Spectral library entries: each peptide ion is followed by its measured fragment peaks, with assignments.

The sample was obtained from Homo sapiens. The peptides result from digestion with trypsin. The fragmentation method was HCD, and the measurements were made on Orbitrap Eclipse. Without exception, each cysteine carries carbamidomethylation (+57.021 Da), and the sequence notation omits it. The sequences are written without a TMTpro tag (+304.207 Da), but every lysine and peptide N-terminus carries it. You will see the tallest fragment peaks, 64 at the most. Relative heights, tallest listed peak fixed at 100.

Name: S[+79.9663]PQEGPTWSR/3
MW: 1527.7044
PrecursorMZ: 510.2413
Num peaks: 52
158.092 1 y1-NH3
159.091 3 immonium W
171.112 2
173.623 1
175.118 4 y1
181.613 3
193.096 1
196.106 2
199.107 1
221.091 1
221.648 2
222.150 100
224.101 2
236.147 4
244.661 29
245.124 2 y2-NH3
248.193 3
251.203 1
256.128 1 internal GPT
262.150 5 y2
300.177 6
305.214 1 cleaved tag
323.668 3 y5++
342.187 1
346.240 8
349.149 1
367.160 1
374.235 13
392.245 1
414.176 1
431.203 2 y3-NH3
448.229 8 y3
451.319 2
471.288 2 b2-H3PO4
488.315 3
531.266 1 y4-H2O
549.277 10 y4
559.260 1
571.351 1
586.292 1
599.346 4 b3-H3PO4
628.318 1 y5-H2O
646.329 12 y5
685.339 2 y6-H2O
686.325 2 y6-NH3
697.322 2 b3
703.350 19 y6
728.388 2 b4-H3PO4
814.382 3 y7-H2O
832.393 10 y7
925.413 3
943.424 2 y8-NH3
Reliability: 99%

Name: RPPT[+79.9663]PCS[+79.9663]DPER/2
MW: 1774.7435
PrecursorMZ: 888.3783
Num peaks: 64
112.087 2 immonium R-NH3
175.119 20 y1
181.615 3
227.102 3
269.124 2
314.145 2
341.181 3
355.208 3
383.203 12 y3-H2O
384.187 6 y3-NH3
401.198 2
401.214 100 y3
419.294 14
444.289 7
461.315 29 b1
516.240 3 y4
553.799 2
558.368 2 b2
585.262 3 y5-H3PO4
590.298 4
598.812 3
599.303 8
712.350 2
721.431 3
723.886 3
735.891 2
736.384 5
737.291 3
738.457 48 b4-H3PO4
744.897 28
751.335 9
753.902 9
760.386 3
768.404 3
769.390 11
776.403 7
778.395 2
781.395 4
781.888 16
790.401 83
793.884 2
799.406 51
808.412 3
839.389 8 prec-H3PO4++
842.344 19 y7-H3PO4
848.394 2
860.354 4
925.380 3
1064.560 3
1075.460 3
1082.571 2
1088.578 7
1106.589 5
1119.485 7
1125.613 3
1137.495 6
1179.586 29
1197.597 32
1215.607 4
1277.563 4 b8-H3PO4
1295.575 2
1405.669 2
1423.687 2
1440.719 3
Reliability: 99%

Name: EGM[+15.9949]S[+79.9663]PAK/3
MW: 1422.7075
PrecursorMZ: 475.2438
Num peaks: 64
110.071 11
125.071 4
139.086 10
141.102 4
154.032 4
167.081 11
171.058 5
181.612 7
181.619 6
210.087 3
220.107 4
222.123 18
230.169 12
233.179 4
238.118 5
251.084 9
279.144 3
299.169 9
305.214 23 cleaved tag
308.174 24
310.208 10 y3++
313.166 8
322.172 14
323.224 6
331.168 8
340.173 5
343.189 4
344.719 6 y4-H3PO4++
347.695 13
354.170 5
355.692 7
356.700 100
370.698 10
379.694 9
386.237 9
388.287 9
388.699 26
395.730 4
400.718 3
404.242 3
406.261 10 a1
418.298 6
421.250 11
434.256 48 b1
451.319 84 y1
463.282 3 a2
473.267 10 b2-H2O
483.269 5
490.294 3
491.278 79 b2
504.346 4 y2-H2O
508.304 17
522.356 87 y2
531.796 5
532.340 16
534.357 3
546.320 3
554.312 3
574.315 8 b3-CH4SO
615.340 5
619.408 11 y3
638.312 4 b3
643.335 16
707.333 22 b4-H3PO4
Reliability: 99%

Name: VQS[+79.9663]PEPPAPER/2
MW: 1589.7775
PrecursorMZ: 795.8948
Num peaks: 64
175.118 9 y1
181.615 3
227.102 4 internal PE
230.169 3
266.149 5 internal PPA
305.214 7 cleaved tag
341.181 3
376.287 11 a1
384.187 10 y3-NH3
401.213 7 y3
404.282 22 b1
472.250 2 y4
492.244 4 internal PEPPA
509.270 3
510.254 4
532.341 9 b2
552.276 2 y5-NH3
569.303 3 y5
601.362 27 b3-H3PO4
606.323 8
619.372 6
648.344 4 y6-H2O
649.328 15 y6-NH3
666.354 100 y6
698.414 2 b4-H3PO4
737.901 5
738.393 2
746.905 59 prec-H3PO4++
755.911 40
777.386 2 y7-H2O
799.461 4
817.471 2
827.456 15 b5-H3PO4
845.466 8
892.448 36 y8
897.436 2 a5
925.432 5 b5
961.470 5 y9-H3PO4
1071.516 3
1072.501 3
1089.526 9 y10-H3PO4
1092.595 2 b8-H3PO4
1107.538 2
1117.521 2
1188.594 2
1260.627 2
1263.639 3
1313.649 2
1314.643 4
1317.657 1
1318.659 2
1319.662 3
1320.660 4
1330.669 5
1331.665 16
1332.664 16
1335.676 9
1336.680 11
1337.682 18
1349.676 5
1350.675 6
1353.686 4
1354.691 4
1355.693 6
Reliability: 99%

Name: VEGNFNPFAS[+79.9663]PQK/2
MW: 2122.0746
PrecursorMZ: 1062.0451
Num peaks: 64
120.080 9 immonium F
138.054 9
167.081 10
175.118 14
181.611 44
181.618 61
227.102 15
230.169 32
232.176 17
233.179 21
241.081 14
245.128 8 internal PF
305.213 57 cleaved tag
323.224 13
362.234 8
376.287 42 a1
388.287 26
404.282 72 b1
434.256 22
451.319 100 y1
468.135 8
505.294 12
533.324 47 b2
552.366 23
579.378 10 y2
590.346 21 b3
610.296 9
618.378 10
651.434 19
658.422 8 y3-H2O
676.391 9 a4
676.430 98 y3
704.388 47 b4
745.451 25 y4-H3PO4
747.419 21
763.459 9
774.392 15
816.488 46 y5-H3PO4
823.461 28 a5
851.456 36 b5
860.502 8
901.476 8
906.435 9
920.477 9
921.480 9
937.504 11 a6
947.484 10 b6-H2O
948.476 17 b6-NH3
965.498 85 b6
1005.041 15
1013.553 68
1022.555 20
1048.523 39
1079.617 8
1175.651 11
1192.602 11 b8-NH3
1209.621 14 b8
1210.622 22
1264.607 8
1281.658 9
1349.679 12 b10-H3PO4
1350.678 15 b10-H3PO4 13C
1377.676 12
1506.729 8
Reliability: 99%

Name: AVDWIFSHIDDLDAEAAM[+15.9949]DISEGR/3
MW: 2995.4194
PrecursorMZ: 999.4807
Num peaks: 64
110.071 77 immonium H
120.080 23 immonium F
136.075 9
138.054 46
148.807 9
148.811 10
148.816 12
148.821 19
148.825 16
148.830 34
148.835 52
148.840 34
148.845 17
148.850 23
148.854 9
148.859 11
159.091 20 immonium W
168.065 12
175.118 13 y1
181.615 85
197.103 16
204.086 14
223.154 11 internal HI-CO
232.139 25 y2
251.149 17 internal HI
354.154 13
361.182 13 y3
376.250 30 b1
388.716 18
445.257 16
448.213 16 y4
451.319 21
475.319 23 b2
516.240 11
561.297 57 y5
590.345 94 b3
616.839 16
621.832 14 b8-H2O++
631.338 10
676.322 10 y6
744.894 9 b10++
745.396 10 b10++ 13C
748.430 14 a4
759.361 11 y7-CH4SO
760.449 9
776.424 100 b4
802.406 24 b11++
830.397 17 y8-CH4SO
889.508 56 b5
901.434 32 y9-CH4SO
916.961 12
952.481 16
978.476 13
1030.476 14 y10-CH4SO
1036.576 21 b6
1095.614 9 a7
1101.513 35 y11-CH4SO
1105.593 27 b7-H2O
1123.607 32 b7
1165.512 12 y11
1216.539 25 y12-CH4SO
1329.623 30 y13-CH4SO
1445.657 11
1559.677 28 y15-CH4SO
Reliability: 99%